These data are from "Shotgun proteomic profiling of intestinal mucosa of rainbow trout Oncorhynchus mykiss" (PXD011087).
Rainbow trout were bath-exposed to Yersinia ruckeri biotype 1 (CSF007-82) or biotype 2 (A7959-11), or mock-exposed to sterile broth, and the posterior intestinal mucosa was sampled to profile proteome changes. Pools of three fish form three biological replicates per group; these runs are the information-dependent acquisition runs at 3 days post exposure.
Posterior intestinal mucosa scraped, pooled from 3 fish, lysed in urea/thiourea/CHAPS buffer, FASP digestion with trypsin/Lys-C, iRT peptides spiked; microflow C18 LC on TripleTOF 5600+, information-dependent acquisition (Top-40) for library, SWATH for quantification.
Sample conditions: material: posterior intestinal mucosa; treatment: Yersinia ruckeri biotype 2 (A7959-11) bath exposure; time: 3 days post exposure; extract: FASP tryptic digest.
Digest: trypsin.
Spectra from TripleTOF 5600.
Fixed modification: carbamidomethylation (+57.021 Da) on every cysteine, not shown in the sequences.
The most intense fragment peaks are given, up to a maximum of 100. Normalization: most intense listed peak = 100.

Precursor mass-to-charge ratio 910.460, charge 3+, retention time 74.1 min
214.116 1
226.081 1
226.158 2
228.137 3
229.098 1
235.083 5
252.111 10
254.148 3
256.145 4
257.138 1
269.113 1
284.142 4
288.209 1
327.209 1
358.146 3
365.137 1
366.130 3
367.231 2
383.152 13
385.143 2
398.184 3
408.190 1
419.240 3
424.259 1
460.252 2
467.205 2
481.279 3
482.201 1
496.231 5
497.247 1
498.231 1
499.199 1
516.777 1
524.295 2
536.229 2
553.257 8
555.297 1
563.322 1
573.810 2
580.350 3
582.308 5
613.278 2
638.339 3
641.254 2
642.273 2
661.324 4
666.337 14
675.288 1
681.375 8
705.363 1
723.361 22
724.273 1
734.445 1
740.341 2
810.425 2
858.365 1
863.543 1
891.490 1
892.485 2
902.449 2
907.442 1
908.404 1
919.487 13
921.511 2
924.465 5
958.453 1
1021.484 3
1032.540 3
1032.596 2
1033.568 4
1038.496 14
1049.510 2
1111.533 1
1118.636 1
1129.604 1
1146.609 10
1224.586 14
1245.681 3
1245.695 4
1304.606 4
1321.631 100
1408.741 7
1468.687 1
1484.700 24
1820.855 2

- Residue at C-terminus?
  The residue is arginine (R).

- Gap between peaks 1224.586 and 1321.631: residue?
  Delta = 97.045; match: proline (P) (residue mass 97.053).

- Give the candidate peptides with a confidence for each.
  #1 NHMIGIGPVLNVYPWNNEVYMIR - 99%

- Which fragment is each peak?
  {"288.21": "y(2)", "419.24": "y(3)", "582.31": "y(4)", "681.38": "y(5)", "810.43": "y(6)", "924.47": "y(7)", "1038.50": "y(8)", "1224.59": "y(9)", "1321.63": "y(10)", "661.32": "y(10)++", "1484.70": "y(11)", "1032.54": "y(17)++", "252.11": "b(2)", "383.15": "b(3)", "496.23": "b(4)", "553.26": "b(5)", "666.34": "b(6)", "723.36": "b(7)", "919.49": "b(9)", "460.25": "b(9)++", "516.78": "b(10)++", "1146.61": "b(11)", "573.81": "b(11)++", "1245.68": "b(12)", "1408.74": "b(13)", "907.44": "y(7)-NH3", "1021.48": "y(8)-NH3", "1304.61": "y(10)-NH3", "235.08": "b(2)-NH3", "365.14": "b(3)-H2O", "366.13": "b(3)-NH3", "536.23": "b(5)-NH3", "705.36": "b(7)-H2O", "902.45": "b(9)-NH3", "1129.60": "b(11)-NH3", "891.49": "a(9)", "228.14": "internal LN", "256.15": "internal PW-CO", "284.14": "internal PW", "398.18": "internal PWN", "424.26": "internal PVLN", "740.34": "internal PWNNEV"}